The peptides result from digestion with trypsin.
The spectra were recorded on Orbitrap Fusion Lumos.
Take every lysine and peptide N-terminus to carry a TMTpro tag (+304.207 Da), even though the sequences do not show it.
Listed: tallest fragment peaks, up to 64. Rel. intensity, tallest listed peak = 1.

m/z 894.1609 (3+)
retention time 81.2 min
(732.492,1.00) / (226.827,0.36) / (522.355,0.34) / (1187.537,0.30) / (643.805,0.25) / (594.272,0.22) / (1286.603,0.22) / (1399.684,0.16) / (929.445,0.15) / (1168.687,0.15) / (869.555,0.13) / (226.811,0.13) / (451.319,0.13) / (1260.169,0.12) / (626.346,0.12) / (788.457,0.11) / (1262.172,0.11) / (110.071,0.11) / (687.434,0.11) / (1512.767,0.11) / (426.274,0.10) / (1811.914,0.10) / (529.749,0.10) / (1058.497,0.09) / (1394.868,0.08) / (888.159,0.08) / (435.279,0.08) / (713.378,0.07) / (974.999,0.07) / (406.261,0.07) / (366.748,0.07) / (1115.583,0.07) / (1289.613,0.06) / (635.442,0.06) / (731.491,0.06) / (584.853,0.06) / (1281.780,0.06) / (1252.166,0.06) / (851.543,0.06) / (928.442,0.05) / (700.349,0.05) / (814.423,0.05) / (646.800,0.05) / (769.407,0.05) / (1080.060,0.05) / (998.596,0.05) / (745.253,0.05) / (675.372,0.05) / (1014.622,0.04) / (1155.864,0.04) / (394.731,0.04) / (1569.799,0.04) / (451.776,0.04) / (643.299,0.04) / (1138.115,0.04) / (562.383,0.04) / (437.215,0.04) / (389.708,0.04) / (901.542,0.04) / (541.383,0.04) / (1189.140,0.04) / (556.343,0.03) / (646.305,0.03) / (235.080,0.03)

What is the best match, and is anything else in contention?
TGYSTDEEVLLGLEHPIAK (prob. 99%)

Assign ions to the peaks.
110.071: immonium H
366.748: y4(2+)
406.261: b1
435.279: y5(2+)
437.215: int. GLEH
451.319: y1
522.355: y2
556.343: y7(2+)
584.853: y8(2+)
626.346: b3
635.442: y3
713.378: b4
732.492: y4
814.423: b5
869.555: y5
888.159: precursor-H2O(3+)
929.445: b6
974.999: b15(2+)
998.596: y6
1058.497: b7
1080.060: b17(2+)
1115.583: b18(2+)
1138.115: y18(2+)
1168.687: y8
1187.537: b8
1281.780: y9
1286.603: b9
1394.868: y10
1399.684: b10
1512.767: b11
1569.799: b12
1811.914: b14

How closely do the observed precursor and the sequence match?
Error -0.3 ppm vs. calculated m/z 894.1612.

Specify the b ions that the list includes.
b1, b3, b4, b5, b6, b7, b8, b9, b10, b11, b12, b14, b15, b17 and b18.

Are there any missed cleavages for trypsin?
There are none.